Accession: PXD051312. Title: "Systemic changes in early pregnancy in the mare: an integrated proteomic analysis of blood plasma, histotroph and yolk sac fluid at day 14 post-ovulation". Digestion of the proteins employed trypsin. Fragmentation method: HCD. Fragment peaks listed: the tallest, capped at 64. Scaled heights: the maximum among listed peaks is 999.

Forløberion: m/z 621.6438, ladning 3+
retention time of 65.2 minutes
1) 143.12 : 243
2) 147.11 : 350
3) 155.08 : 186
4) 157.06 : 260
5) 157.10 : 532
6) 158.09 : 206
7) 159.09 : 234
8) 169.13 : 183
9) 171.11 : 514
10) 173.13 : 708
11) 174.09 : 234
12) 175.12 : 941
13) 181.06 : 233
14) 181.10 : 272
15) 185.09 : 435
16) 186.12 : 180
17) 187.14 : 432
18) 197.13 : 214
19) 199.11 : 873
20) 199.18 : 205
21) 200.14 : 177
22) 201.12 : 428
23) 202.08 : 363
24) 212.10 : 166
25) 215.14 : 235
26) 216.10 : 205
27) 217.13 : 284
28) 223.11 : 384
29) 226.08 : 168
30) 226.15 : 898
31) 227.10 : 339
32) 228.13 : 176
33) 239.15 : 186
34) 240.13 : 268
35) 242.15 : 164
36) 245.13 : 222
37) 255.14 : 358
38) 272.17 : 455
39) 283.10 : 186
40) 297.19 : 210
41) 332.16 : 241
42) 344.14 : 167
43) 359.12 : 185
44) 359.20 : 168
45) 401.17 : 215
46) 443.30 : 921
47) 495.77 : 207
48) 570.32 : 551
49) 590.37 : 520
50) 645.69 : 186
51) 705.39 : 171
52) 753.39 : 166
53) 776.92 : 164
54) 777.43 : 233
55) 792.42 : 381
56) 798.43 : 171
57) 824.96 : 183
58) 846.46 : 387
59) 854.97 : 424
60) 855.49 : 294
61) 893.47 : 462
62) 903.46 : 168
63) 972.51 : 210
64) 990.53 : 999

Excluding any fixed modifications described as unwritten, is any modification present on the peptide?
No.

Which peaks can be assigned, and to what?
y1 +K: 147.11
y4 +PKA: 443.30
y5 +F: 590.37
y6 +D: 705.39
y7 +S: 792.42
y8 +T: 893.47
y9 +P: 990.53
y9(2+): 495.77
b2 +NS: 202.08
y2-18: 200.14
y2-17: 201.12
y9-18: 972.51
a2: 174.09
PKA internal: 297.19
DDL internal: 344.14
QDD internal: 359.12
PTSD internal: 401.17

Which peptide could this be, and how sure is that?
NSSQDDLLPTSDFPKAK (confidence 99%)

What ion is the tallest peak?
m/z 990.53 is y9: the last 9 residues (PTSDFPKAK), charge 1+.

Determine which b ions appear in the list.
b2.